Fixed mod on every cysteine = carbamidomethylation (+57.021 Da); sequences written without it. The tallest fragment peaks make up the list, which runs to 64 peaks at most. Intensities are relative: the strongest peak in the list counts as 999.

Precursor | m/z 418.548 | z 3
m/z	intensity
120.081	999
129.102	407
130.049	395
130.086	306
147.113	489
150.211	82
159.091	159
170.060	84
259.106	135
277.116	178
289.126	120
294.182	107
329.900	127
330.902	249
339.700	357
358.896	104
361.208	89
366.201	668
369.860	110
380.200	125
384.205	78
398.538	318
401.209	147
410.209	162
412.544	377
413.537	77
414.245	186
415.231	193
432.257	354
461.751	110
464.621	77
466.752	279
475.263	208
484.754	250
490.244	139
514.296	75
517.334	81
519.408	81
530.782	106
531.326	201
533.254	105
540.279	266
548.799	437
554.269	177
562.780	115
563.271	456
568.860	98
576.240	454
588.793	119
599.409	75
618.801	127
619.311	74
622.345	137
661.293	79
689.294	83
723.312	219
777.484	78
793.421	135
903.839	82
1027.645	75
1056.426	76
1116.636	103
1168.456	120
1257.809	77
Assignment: [+42.0106]-DFRDFVREK
Confidence: 0.99
Mods: acetylation on the N-terminus; Source protein: Inactive C-alpha-formylglycine-generating enzyme 2 (SUMF2, Q8NBJ7); Protein positions: 73-81; Organism: Homo sapiens; Neutral mass: 1252.622 Da
Assignments: imm(F) (120.081); y1-H2O (129.102); a1 (130.049); y1-NH3 (130.086); y1 (147.113); a2 (277.116); y5^2 (339.700); y8^3 (366.201); p-H2O^3 (412.544); y3-H2O (414.245); y3-NH3 (415.231); y3 (432.257); y7-NH3^2 (466.752); y7^2 (475.263); y4-NH3 (514.296); y4 (531.326); y8^2 (548.799); b8^2 (554.269); b4 (576.240); b5 (723.312); y6 (793.421)

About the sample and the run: Taxonomy: Homo sapiens. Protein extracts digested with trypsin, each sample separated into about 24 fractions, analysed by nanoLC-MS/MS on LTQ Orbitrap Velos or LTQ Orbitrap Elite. Enzyme: trypsin. Fragmentation mode: HCD.